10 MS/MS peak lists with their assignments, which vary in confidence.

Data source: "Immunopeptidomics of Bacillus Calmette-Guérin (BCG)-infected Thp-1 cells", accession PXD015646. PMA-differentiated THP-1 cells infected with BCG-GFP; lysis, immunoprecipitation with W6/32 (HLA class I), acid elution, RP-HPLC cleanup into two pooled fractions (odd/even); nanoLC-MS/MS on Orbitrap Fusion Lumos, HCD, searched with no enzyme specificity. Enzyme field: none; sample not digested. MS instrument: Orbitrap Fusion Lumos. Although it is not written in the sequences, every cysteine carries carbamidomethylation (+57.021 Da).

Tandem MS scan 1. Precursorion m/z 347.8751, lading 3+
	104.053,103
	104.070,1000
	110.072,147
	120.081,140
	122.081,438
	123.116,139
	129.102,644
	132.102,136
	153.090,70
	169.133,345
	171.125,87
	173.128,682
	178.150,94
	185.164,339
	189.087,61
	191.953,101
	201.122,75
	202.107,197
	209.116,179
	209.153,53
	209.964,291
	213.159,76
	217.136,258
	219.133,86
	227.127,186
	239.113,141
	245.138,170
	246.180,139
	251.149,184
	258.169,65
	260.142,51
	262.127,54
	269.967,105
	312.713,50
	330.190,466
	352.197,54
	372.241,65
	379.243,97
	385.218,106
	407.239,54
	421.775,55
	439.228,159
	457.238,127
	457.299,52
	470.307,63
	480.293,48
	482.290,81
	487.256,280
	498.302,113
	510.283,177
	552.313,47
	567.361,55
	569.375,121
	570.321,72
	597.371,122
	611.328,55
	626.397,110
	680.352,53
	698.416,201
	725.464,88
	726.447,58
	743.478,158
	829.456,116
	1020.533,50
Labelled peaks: 132.10 = y1, 219.13 = y2, 457.24 = y4, 570.32 = y5, 698.42 = y6, 829.46 = y7, 213.16 = b2, 201.12 = y2-H2O, 439.23 = y4-H2O, 552.31 = y5-H2O, 567.36 = b5-H2O, 185.16 = a2, 104.05 = M immonium, 110.07 = H immonium
Putative peptide: VLMKIHTSL
Probability: 99%
Next best: none

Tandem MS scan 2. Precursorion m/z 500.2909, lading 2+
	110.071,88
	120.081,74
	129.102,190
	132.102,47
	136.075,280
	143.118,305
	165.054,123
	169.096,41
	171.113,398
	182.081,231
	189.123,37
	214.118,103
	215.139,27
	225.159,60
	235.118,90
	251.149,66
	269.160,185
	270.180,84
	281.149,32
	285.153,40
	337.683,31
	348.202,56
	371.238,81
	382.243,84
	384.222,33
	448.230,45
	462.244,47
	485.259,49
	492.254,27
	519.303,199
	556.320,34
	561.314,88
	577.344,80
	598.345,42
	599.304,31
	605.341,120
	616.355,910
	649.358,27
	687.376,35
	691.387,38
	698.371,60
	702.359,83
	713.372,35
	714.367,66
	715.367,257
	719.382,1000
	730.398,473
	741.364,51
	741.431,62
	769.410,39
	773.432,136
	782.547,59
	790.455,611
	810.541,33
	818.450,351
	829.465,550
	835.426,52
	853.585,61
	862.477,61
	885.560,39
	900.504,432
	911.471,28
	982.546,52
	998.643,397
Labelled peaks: 132.10 = y1, 269.16 = y2, 382.24 = y3, 519.30 = y4, 616.36 = y5, 730.40 = y6, 829.47 = y7, 900.50 = y8, 171.11 = b2, 270.18 = b3, 384.22 = b4, 251.15 = y2-H2O, 713.37 = y6-NH3, 143.12 = a2, 214.12 = int(VN), 235.12 = int(PH), 285.15 = int(AVN), 348.20 = int(PHL), 448.23 = int(VNPH), 462.24 = int(NPHL), 485.26 = int(PHLH), 110.07 = H immonium
Putative peptide: VAVNPHLHL
Probability: 99%
Next best: none

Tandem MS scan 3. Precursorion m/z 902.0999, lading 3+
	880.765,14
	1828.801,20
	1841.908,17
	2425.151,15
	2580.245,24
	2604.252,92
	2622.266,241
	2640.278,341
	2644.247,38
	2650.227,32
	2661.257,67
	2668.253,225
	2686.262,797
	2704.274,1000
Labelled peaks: 1841.91 = y14, 1828.80 = b17, 2425.15 = y20-H2O, 880.77 = precursor-CH4SO+++, 2704.27 = precursor
Putative peptide: GGFGPGKM[Oxidation]DSRGEHRQDRRERPY
Probability: 60%
Next best: none

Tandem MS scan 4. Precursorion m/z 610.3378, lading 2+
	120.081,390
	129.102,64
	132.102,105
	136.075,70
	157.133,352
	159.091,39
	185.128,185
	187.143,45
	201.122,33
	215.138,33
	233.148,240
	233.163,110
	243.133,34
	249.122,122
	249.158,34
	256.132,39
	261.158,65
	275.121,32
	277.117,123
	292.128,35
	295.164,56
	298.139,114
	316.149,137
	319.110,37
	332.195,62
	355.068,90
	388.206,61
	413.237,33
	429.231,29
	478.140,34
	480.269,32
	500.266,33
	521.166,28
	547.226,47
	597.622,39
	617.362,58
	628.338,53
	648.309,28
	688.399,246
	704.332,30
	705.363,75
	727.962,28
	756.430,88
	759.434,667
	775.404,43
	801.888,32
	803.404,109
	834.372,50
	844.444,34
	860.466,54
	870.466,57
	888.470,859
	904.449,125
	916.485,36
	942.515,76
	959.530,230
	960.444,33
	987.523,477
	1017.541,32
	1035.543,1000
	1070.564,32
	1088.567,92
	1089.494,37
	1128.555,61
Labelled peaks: 132.10 = y1, 233.15 = y2, 617.36 = y5, 688.40 = y6, 759.43 = y7, 1035.54 = y9, 185.13 = b2, 332.20 = b3, 888.47 = b8, 987.52 = b9, 1088.57 = b10, 215.14 = y2-H2O, 870.47 = y8-H2O, 1017.54 = y9-H2O, 1070.56 = b10-H2O, 157.13 = a2, 860.47 = a8, 959.53 = a9, 201.12 = int(VT), 233.16 = int(LF-CO), 249.12 = int(FE-CO), 261.16 = int(LF), 277.12 = int(FE), 120.08 = F immonium
Putative peptide: ALFEAAREVTL
Probability: 99%
Next best: none

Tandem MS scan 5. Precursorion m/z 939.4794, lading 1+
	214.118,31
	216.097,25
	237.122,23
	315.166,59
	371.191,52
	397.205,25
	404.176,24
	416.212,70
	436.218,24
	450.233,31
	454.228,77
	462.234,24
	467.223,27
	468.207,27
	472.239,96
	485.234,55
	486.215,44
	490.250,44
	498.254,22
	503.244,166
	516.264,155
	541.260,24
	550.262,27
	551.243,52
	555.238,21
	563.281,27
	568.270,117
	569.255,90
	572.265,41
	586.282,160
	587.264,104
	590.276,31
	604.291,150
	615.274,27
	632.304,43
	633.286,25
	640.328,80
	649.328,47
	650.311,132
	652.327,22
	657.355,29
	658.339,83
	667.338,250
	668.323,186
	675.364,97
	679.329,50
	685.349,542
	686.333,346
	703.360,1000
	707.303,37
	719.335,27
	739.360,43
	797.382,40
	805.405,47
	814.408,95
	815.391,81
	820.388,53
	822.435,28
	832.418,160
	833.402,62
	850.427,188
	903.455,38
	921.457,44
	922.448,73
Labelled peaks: 237.12 = y2, 450.23 = y4, 652.33 = y6, 739.36 = y7, 490.25 = b5, 604.29 = b6, 703.36 = b7, 850.43 = b8, 371.19 = b4-H2O, 472.24 = b5-H2O, 586.28 = b6-H2O, 587.26 = b6-NH3, 685.35 = b7-H2O, 686.33 = b7-NH3, 832.42 = b8-H2O, 833.40 = b8-NH3, 675.36 = a7, 822.44 = a8, 921.46 = precursor-H2O, 922.45 = precursor-NH3, 214.12 = int(NV), 216.10 = int(TN), 315.17 = int(TNV), 404.18 = int(STTN), 416.21 = int(TTNV), 462.23 = int(TNVF)
Putative peptide: SLSTTNVFA
Probability: 99%
Next best: none

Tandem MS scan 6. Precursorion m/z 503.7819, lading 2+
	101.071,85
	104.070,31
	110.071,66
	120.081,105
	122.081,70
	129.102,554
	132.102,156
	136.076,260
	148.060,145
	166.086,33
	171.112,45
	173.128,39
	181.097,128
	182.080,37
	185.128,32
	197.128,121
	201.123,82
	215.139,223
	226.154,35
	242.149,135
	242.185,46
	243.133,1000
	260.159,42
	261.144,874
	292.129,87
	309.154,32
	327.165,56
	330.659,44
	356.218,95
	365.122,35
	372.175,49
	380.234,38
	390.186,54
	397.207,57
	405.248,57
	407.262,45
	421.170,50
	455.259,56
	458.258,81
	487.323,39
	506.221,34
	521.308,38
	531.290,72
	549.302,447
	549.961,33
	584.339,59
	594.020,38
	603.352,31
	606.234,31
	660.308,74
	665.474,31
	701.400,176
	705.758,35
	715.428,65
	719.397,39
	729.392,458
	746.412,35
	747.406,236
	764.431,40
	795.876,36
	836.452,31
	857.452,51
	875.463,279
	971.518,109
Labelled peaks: 132.10 = y1, 260.16 = y2, 458.26 = y4, 242.19 = b2, 405.25 = b3, 549.30 = b5, 747.41 = b7, 875.46 = b8, 242.15 = y2-H2O, 243.13 = y2-NH3, 531.29 = b5-H2O, 729.39 = b7-H2O, 857.45 = b8-H2O, 521.31 = a5, 309.15 = int(PTQ-H2O), 327.17 = int(PTQ), 101.07 = Q immonium, 136.08 = Y immonium
Putative peptide: KLYGSPTQI
Probability: 99%
Next best: none

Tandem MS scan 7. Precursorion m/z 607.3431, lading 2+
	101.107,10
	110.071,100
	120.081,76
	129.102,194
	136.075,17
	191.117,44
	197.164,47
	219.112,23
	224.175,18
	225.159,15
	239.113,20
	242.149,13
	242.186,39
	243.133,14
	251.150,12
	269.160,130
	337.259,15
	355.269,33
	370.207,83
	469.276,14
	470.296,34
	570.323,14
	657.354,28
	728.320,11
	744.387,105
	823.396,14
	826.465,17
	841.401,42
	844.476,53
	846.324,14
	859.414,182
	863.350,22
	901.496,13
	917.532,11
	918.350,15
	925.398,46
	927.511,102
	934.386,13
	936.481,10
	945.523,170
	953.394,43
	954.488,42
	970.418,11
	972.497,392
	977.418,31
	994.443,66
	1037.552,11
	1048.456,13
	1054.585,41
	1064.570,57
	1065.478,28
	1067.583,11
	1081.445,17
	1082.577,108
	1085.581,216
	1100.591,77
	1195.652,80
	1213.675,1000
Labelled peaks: 269.16 = y2, 370.21 = y3, 469.28 = y4, 570.32 = y5, 657.35 = y6, 744.39 = y7, 859.41 = y8, 972.50 = y9, 1085.58 = y10, 242.19 = b2, 355.27 = b3, 470.30 = b4, 844.48 = b8, 945.52 = b9, 1082.58 = b10, 251.15 = y2-H2O, 841.40 = y8-H2O, 954.49 = y9-H2O, 224.18 = b2-H2O, 225.16 = b2-NH3, 337.26 = b3-H2O, 826.47 = b8-H2O, 927.51 = b9-H2O, 1064.57 = b10-H2O, 101.11 = a1, 917.53 = a9, 1054.59 = a10, 1213.68 = precursor, 239.11 = int(TH), 110.07 = H immonium
Putative peptide: KLLDSSTVTHL
Probability: 99%
Next best: none

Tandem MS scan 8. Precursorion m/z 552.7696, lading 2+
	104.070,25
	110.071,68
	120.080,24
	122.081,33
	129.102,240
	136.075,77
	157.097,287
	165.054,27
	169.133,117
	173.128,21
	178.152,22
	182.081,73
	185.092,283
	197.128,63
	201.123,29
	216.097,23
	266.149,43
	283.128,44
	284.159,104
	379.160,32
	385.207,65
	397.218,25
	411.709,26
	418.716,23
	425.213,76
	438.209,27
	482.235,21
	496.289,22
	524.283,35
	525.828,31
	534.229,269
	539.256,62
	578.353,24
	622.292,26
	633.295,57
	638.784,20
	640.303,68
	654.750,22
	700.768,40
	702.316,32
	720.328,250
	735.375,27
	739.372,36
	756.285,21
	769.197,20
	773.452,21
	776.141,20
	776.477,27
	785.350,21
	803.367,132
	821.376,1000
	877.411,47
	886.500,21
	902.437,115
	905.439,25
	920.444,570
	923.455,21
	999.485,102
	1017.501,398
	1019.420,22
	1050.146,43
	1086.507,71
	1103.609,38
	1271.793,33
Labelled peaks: 182.08 = y1, 283.13 = y2, 534.23 = y5, 633.30 = y6, 720.33 = y7, 821.38 = y8, 920.44 = y9, 1017.50 = y10, 185.09 = b2, 284.16 = b3, 385.21 = b4, 411.71 = b9++, 923.46 = b10, 379.16 = y4-H2O, 702.32 = y7-H2O, 803.37 = y8-H2O, 902.44 = y9-H2O, 999.49 = y10-H2O, 266.15 = b3-H2O, 905.44 = b10-H2O, 157.10 = a2, 169.13 = int(PV-CO), 173.13 = int(VT-CO), 197.13 = int(PV), 201.12 = int(VT), 216.10 = int(GGT), 425.21 = int(TSVH), 110.07 = H immonium, 136.08 = Y immonium
Putative peptide: SPVTSVHGGTY
Probability: 99%
Next best: none

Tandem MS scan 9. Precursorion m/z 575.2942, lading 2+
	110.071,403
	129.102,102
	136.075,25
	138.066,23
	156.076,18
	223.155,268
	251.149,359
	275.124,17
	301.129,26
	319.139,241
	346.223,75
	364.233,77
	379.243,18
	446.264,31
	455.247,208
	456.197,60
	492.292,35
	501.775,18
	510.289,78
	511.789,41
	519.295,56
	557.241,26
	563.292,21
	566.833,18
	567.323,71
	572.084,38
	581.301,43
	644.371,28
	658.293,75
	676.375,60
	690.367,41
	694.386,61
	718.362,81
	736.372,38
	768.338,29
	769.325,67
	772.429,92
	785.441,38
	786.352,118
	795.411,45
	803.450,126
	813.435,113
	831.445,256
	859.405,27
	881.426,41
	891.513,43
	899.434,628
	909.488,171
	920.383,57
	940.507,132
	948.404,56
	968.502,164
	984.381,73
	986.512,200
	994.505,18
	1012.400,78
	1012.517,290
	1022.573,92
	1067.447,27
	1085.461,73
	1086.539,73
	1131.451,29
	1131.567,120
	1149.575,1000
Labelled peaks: 319.14 = y2, 456.20 = y3, 557.24 = y4, 658.29 = y5, 786.35 = y6, 899.43 = y7, 1012.52 = y8, 251.15 = b2, 364.23 = b3, 492.29 = b4, 694.39 = b6, 831.45 = b7, 968.50 = b8, 301.13 = y2-H2O, 768.34 = y6-H2O, 769.33 = y6-NH3, 881.43 = y7-H2O, 994.51 = y8-H2O, 346.22 = b3-H2O, 676.38 = b6-H2O, 813.44 = b7-H2O, 223.16 = a2, 803.45 = a7, 940.51 = a8, 1149.58 = precursor, 275.12 = int(HH), 110.07 = H immonium, 136.08 = Y immonium
Putative peptide: HLIQTTHHY
Probability: 99%
Next best: none

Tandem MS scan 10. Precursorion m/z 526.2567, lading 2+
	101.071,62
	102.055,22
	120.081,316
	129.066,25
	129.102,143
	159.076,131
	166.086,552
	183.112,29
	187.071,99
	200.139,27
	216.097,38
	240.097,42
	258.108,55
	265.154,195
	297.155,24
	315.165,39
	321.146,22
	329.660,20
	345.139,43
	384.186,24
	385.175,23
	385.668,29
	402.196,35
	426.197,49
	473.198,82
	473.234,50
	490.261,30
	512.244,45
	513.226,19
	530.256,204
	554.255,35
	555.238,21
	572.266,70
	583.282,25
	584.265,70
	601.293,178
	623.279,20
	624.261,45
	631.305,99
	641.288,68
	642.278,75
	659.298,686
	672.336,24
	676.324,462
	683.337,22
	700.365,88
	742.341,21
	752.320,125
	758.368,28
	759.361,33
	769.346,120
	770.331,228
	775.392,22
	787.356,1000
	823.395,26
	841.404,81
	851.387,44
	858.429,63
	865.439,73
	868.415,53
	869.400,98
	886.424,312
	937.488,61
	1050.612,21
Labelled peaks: 166.09 = y1, 265.15 = y2, 865.44 = y7, 187.07 = b2, 315.17 = b3, 402.20 = b4, 530.26 = b5, 659.30 = b6, 787.36 = b7, 886.42 = b8, 297.16 = b3-H2O, 384.19 = b4-H2O, 385.18 = b4-NH3, 512.24 = b5-H2O, 513.23 = b5-NH3, 641.29 = b6-H2O, 321.15 = b6-H2O++, 769.35 = b7-H2O, 770.33 = b7-NH3, 385.67 = b7-NH3++, 868.42 = b8-H2O, 869.40 = b8-NH3, 159.08 = a2, 631.31 = a6, 759.36 = a7, 858.43 = a8, 200.14 = int(AK), 216.10 = int(SQ), 240.10 = int(QE-H2O), 258.11 = int(QE), 345.14 = int(SQE), 473.20 = int(SQEQ), 473.23 = int(KSQE), 101.07 = Q immonium, 102.06 = E immonium, 120.08 = F immonium
Putative peptide: DAKSQEQVF
Probability: 99%
Next best: none